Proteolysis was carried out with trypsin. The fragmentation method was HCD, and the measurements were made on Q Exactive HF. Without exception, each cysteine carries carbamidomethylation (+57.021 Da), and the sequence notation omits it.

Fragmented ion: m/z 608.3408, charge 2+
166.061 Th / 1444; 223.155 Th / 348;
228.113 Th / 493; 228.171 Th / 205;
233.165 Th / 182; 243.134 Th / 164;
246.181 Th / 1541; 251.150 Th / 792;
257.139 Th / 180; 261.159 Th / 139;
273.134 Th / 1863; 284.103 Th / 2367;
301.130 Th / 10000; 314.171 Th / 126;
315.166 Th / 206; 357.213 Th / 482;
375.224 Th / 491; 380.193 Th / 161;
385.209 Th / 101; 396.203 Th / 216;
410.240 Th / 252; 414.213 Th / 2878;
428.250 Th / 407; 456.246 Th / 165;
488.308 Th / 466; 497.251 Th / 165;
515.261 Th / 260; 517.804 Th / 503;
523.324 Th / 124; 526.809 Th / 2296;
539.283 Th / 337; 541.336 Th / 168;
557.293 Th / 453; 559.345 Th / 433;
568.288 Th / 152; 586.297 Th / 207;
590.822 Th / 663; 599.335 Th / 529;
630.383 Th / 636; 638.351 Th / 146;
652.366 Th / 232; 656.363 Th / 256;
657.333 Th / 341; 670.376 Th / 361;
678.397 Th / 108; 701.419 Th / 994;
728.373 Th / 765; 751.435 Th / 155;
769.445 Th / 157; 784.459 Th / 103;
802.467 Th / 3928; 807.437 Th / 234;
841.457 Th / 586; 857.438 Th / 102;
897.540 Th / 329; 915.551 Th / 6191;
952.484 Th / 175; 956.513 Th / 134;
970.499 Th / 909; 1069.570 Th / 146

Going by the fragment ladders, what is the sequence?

Since the precursor at m/z 608.3408 has charge 2+, its neutral mass is 1214.667 Da.

We read the y series from the C-terminus, starting from water plus a proton (19.018):
y2 246.181: +227.163 = a gap, perhaps K + V
y3 375.224: +129.043 = E
y4 488.308: +113.084 = L/I
y5 559.345: +71.037 = A
y6 630.383: +71.038 = A
y7 701.419: +71.036 = A
y8 802.467: +101.048 = T
y9 915.551: +113.084 = L/I
Step from the last y ion to MH+: 300.12 = a gap, perhaps H + Y, or N + W

Reading from the N-terminal end, the b series starts at a proton (1.007):
b2 301.130: +300.123 = a gap, perhaps H + Y, or N + W
b3 414.213: +113.083 = L/I
b4 515.261: +101.048 = T
b5 586.297: +71.036 = A
b6 657.333: +71.036 = A
b7 728.373: +71.040 = A
b8 841.457: +113.084 = L/I
b9 970.499: +129.042 = E
b10 1069.570: +99.071 = V
From: last b ion; to: whole peptide (MH+ - H2O); difference: 128.09 = K

Result: [300.123 Da]LTAAALEVK, incomplete where a mass is shown. Any L could be I.

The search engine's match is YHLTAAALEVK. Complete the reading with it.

- YH: calculated 300.122, observed 300.123
Calculated mass 1214.666 Da; observed 1214.667 Da.

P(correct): 0.99
Ion assignments:
- b2, 301.130
- y9, 915.551
- y8, 802.467
- b3, 414.213
- y10(2+), 526.809
- a2, 273.134
- y2, 246.181
- y7, 701.419
- b9, 970.499
- int HL, 251.150
- b7, 728.373
- y6, 630.383
- b8, 841.457
- p-18(2+), 599.335
- y10-18(2+), 517.804
- y3, 375.224
- y3-18, 357.213
- y4, 488.308
- y5, 559.345
- int HL-28, 223.155
- b6, 657.333
- y9-18, 897.540
- b4, 515.261
- b3-18, 396.203
- b5, 586.297
- int TAAA, 315.166
- y2-18, 228.171
- b9-18, 952.484
- y5-18, 541.336
- b4-18, 497.251
- int LE, 243.134
- b5-18, 568.288
- b10, 1069.570
- int ALE, 314.171
- y8-18, 784.459
- int AALE, 385.209